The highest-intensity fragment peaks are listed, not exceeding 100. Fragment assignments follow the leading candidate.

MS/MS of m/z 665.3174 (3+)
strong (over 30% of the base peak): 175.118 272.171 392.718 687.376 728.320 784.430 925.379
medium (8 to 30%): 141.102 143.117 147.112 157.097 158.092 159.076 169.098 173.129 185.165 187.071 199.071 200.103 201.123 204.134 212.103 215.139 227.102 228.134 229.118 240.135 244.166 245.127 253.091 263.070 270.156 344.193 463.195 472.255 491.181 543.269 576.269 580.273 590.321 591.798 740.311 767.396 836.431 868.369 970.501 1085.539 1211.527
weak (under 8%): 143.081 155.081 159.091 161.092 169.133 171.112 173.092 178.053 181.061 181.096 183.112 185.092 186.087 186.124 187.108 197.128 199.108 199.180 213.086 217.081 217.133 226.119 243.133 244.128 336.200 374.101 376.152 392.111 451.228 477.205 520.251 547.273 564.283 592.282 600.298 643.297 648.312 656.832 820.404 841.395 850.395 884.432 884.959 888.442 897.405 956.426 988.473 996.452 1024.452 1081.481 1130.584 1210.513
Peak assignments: 175.118 (y1 +R); 590.321 (y5); 687.376 (y6 +P); 344.193 (y6++); 784.430 (y7 +P); 392.718 (y7++); 970.501 (y9 +GE); 336.200 (b3 +VVH); 451.228 (b4 +D); 226.119 (b4++); 580.273 (b5 +E); 740.311 (b6 +C[Carbamidomethyl]); 868.369 (b7 +Q); 925.379 (b8 +G); 463.195 (b8++); 1024.452 (b9 +V); 1081.481 (b10 +G); 1210.513 (b11 +E); 158.092 (y1-NH3); 245.127 (y2-NH3); 767.396 (y7-NH3); 996.452 (a9)
Candidates:
1. VVHDEC[Carbamidomethyl]QGVGEPPSIQSR (secure, 99%)
Chemical formula: C82H132N26O30S
Calculated mass: 1992.9323 Da
Matched intensity: 39%
Species: Phaeodactylum tricornutum
Residues whose order the peaks leave open: V1-H3, S14-S17
Probably co-isolated: VEM[Oxidation]DIPEDDPR, charge 2, m/z 666.29; its peaks: 229.118 (b2); 272.171 (y2); 376.152 (b3); 491.181 (b4); 728.320 (y6); 956.426 (y8)

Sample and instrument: The biological source of the sample is Phaeodactylum tricornutum. Experimental condition: material: cells. For digestion, trypsin was used. The instrument was Q Exactive Plus.